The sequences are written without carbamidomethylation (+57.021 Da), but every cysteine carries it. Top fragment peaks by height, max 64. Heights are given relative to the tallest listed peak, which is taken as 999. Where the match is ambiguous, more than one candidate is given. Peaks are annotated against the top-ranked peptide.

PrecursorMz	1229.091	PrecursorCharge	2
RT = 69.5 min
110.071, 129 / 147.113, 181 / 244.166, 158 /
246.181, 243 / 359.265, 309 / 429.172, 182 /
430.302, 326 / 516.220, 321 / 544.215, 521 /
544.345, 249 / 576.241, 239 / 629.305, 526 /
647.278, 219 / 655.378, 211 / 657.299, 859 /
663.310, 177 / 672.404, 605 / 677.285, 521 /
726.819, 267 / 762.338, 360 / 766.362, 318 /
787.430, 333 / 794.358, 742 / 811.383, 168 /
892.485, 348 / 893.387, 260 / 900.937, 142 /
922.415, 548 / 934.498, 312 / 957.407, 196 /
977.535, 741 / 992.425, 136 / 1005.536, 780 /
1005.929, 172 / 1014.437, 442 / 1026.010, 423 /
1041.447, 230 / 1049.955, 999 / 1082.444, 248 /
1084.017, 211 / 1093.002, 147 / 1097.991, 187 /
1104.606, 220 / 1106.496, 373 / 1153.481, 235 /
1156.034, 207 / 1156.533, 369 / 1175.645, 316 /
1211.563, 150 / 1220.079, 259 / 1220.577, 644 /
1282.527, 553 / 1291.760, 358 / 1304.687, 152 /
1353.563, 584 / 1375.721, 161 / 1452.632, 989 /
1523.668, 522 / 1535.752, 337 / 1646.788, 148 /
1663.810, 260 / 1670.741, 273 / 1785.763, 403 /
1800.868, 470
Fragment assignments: 110.071 imm H; 147.113 y1; 246.181 y2; 359.265 y3; 429.172 int DQNA; 430.302 y4; 516.220 a4; 544.215 b4; 544.345 y5; 629.305 a5; 655.378 y6-NH3; 657.299 b5; 672.404 y6; 677.285 b11++; 726.819 b12++; 762.338 b13++; 766.362 a6; 787.430 y7; 794.358 b6; 893.387 b15++; 900.937 y16++; 922.415 b7; 934.498 y8; 957.407 b16++; 1005.536 y9; 1005.929 b17-NH3++; 1014.437 b17++; 1026.010 y18++; 1041.447 b18-NH3++; 1049.955 b18++; 1082.444 b8; 1097.991 b19-NH3++; 1104.606 y10; 1106.496 b19++; 1153.481 b9; 1156.034 b20++; 1156.533 b20++ isotope; 1175.645 y11; 1220.079 precursor-H2O++; 1220.577 precursor-NH3++; 1282.527 b10; 1304.687 y12; 1353.563 b11; 1375.721 y13; 1452.632 b12; 1523.668 b13; 1535.752 y14; 1646.788 y15-NH3; 1663.810 y15; 1670.741 b14; 1785.763 b15; 1800.868 y16
Top candidate: YQDHLHQCAEAVAFDQNALVK
Reliability: 0.99
Other possibilities: none close
PTMs: only the fixed ones; Calculated mass: 2456.1543 Da; Bonds covered: 18 of 20; From protein: BLOC-1-related complex subunit 5 (Borcs5, Q9D920); Location: 96-116; Protein's organism: Mus musculus; Precursor neutral mass: 2456.167 Da

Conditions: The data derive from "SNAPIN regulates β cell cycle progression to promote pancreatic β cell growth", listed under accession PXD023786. Species of origin: Mus musculus. Sample conditions: strain: Min6; material: pancreatic beta cell line cells; treatment: anti-Flag pull-down; extract: Flag immunoprecipitation eluate. The proteins had been digested by trypsin. Peptides were fragmented with HCD and the spectra were recorded on Orbitrap Fusion Lumos.